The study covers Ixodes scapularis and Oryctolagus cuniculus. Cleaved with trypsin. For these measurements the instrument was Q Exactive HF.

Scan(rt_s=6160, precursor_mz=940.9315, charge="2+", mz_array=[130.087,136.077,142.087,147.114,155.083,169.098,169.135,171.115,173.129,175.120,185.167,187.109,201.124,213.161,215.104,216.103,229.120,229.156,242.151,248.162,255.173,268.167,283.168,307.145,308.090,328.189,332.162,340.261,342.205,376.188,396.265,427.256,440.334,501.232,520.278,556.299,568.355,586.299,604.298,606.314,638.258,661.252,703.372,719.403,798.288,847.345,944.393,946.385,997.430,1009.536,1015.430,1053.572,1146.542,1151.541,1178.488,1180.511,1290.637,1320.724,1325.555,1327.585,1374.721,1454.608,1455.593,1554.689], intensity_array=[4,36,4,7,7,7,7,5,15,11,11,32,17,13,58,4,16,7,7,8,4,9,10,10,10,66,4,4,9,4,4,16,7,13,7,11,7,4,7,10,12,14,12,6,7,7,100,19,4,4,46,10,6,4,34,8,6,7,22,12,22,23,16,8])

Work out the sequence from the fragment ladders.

Precursor m/z = 940.9315, charge = 2+, neutral mass = 1879.848 Da.

y ions in order from the C-terminus, measured from water plus a proton (19.018):
y1 147.114: +128.096 = K
y2 307.145: +160.031 = C(+57.02)
y4 501.232: +194.087 = maybe G + H, or P + P; order not shown
y5 661.252: +160.020 = C(+57.02)
y6 847.345: +186.093 = W
y7 944.393: +97.048 = P
y8 1015.430: +71.037 = A
y9 1178.488: +163.058 = Y
y10 1325.555: +147.067 = F
y11 1454.608: +129.053 = E
Mass difference, last y ion to MH+: 426.25 = a gap that this step does not resolve

In the b series, reading runs from the N-terminus and begins at a proton (1.007):
b2 215.104: +214.097 = maybe D + V; order not shown
b3 328.189: +113.085 = L/I
b4 427.256: +99.067 = V
b5 556.299: +129.043 = E
b6 703.372: +147.073 = F

These steps get as far as [214.097 Da]LVEFYAPWC(+57.02)[194.087 Da]C(+57.02)K, leaving the gaps open. L = Leu or Ile.

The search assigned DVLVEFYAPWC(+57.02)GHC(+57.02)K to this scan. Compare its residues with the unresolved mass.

The gap of 214.097 is DV, calculated 214.095.
The gap of 194.087 is GH, calculated 194.080.
Calculated mass 1879.839 Da; observed 1879.848 Da.

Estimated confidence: 0.99
Peaks accounted for:
130.09: y1-17
136.08: immonium Y
147.11: y1
169.10: internal AP
185.17: internal VL-28
187.11: a2
201.12: internal VE-28
213.16: internal VL
215.10: b2
229.12: internal VE
307.15: y2
328.19: b3
332.16: internal YAP
342.21: internal LVE
376.19: internal VEF
427.26: b4
501.23: y4
556.30: b5
638.26: internal PWC(+57.02)GH
661.25: y5
703.37: b6
798.29: internal PWC(+57.02)GHC(+57.02)
847.35: y6
944.39: y7
1015.43: y8
1178.49: y9
1325.56: y10
1454.61: y11